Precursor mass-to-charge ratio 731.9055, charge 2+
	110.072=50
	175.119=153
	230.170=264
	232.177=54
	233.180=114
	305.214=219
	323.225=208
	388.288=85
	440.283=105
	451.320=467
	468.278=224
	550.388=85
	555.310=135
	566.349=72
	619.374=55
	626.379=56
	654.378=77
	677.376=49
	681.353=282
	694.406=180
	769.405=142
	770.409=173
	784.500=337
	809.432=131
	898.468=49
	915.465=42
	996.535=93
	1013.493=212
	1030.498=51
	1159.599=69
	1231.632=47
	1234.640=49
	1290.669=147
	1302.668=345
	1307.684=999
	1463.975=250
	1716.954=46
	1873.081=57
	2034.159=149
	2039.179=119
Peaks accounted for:
mz,ion
305.214,whole tag
440.283,a1
451.320,y1
468.278,b1
555.310,b2
566.349,y2
626.379,a3
654.378,b3
677.376,y3-NH3
694.406,y3
769.405,b4
809.432,y4
Candidate peptides:
1. (tmtpro)-YSVDQDK(tmtpro): 0.99
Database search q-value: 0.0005 | Protein: Neurolysin, mitochondrial (NLN, A0A9F2R7G2) | Taxon: Python bivittatus | Precursor neutral mass: 1461.796 Da

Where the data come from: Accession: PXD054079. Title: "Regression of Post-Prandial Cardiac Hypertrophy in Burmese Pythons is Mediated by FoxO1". The material is from Python bivittatus. Digestion: trypsin. Run on Q Exactive HF-X. Fragment m/z values are singly charged equivalents where a charge could be assigned, and as recorded otherwise.